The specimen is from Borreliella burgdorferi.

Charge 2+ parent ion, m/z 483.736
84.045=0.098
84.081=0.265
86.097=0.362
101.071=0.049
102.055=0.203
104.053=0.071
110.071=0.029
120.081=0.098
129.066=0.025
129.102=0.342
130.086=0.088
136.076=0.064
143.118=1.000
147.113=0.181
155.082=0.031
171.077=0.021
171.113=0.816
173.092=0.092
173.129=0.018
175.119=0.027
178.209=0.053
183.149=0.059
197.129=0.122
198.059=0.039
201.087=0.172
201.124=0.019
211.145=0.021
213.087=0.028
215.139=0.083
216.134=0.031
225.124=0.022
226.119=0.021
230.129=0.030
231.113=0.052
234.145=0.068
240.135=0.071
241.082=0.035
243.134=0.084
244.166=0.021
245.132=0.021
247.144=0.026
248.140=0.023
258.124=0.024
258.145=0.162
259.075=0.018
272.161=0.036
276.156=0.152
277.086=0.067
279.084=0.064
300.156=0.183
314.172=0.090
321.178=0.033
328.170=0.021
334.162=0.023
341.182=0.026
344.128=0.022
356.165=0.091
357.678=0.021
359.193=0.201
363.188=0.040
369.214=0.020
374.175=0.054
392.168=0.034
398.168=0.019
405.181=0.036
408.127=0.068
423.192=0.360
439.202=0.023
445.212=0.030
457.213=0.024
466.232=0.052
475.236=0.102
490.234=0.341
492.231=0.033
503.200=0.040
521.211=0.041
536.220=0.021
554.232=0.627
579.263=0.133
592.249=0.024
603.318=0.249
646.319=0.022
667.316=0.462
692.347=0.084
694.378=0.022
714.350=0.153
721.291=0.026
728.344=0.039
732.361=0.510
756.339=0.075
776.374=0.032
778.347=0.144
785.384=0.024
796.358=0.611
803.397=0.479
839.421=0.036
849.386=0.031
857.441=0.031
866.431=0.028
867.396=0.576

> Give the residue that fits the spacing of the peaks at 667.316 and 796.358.
Spacing 129.042 -> glutamate (E), residue mass 129.043.

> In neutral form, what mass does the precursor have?
First m/z − 1.00728, then × 2: 965.457 Da.

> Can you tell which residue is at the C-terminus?
Lysine, symbol K.

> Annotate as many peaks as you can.
147.11: y1 +K
276.16: y2 +E
423.19: y3 +M[+15.9949]
554.23: y4 +M
667.32: y5 +I
334.16: y5 2+
796.36: y6 +E
867.40: y7 +A
171.11: b2 +VA
300.16: b3 +E
129.10: y1-H2O
130.09: y1-NH3
258.15: y2-H2O
359.19: y3-CH4SO
405.18: y3-H2O
490.23: y4-CH4SO
536.22: y4-H2O
603.32: y5-CH4SO
732.36: y6-CH4SO
778.35: y6-H2O
803.40: y7-CH4SO
849.39: y7-H2O
143.12: a2
272.16: a3
173.09: int(AE-CO)
201.09: int(AE)
215.14: int(EI-CO)
225.12: int(EI-H2O)
243.13: int(EI)
245.13: int(IM)
259.08: int(M[+15.9949]E-H2O)
277.09: int(M[+15.9949]E)
279.08: int(MM[+15.9949])
314.17: int(AEI)
356.17: int(EIM-H2O)
374.18: int(EIM)
392.17: int(IMM[+15.9949])
408.13: int(MM[+15.9949]E)
445.21: int(AEIM)
521.21: int(EIMM[+15.9949])
84.05: immonium E-H2O
84.08: immonium K-NH3
86.10: immonium L/I
102.06: immonium E
104.05: immonium M

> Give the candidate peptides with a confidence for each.
1) VAEIMM[+15.9949]EK (98%)